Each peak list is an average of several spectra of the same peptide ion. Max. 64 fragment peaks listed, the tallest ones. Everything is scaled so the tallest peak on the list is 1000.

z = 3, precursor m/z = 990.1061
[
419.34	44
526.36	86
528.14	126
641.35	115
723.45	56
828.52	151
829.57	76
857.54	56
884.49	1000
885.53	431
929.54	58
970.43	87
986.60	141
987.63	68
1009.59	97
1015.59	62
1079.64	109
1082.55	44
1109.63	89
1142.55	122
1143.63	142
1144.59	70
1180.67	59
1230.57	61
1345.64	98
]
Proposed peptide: RDLSDPAEPGAANDDVDDEGTGTPPGSNAK
ID confidence: high
Matched intensity: 66%; Bond coverage: 9 of 29
Labelled peaks:
- y4, 419.34
- y9, 828.52
- y9 M+1, 829.57
- b8, 884.49
- b8 M+1, 885.53
- y10, 929.54
- y11, 986.60
- y11 M+1, 987.63
- b11, 1109.63
- b12, 1180.67
- y13, 1230.57
- y14, 1345.64

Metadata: This one is from Zea mays. Fragmentation by HCD. Expect fragment mass errors of up to 0.5 m/z.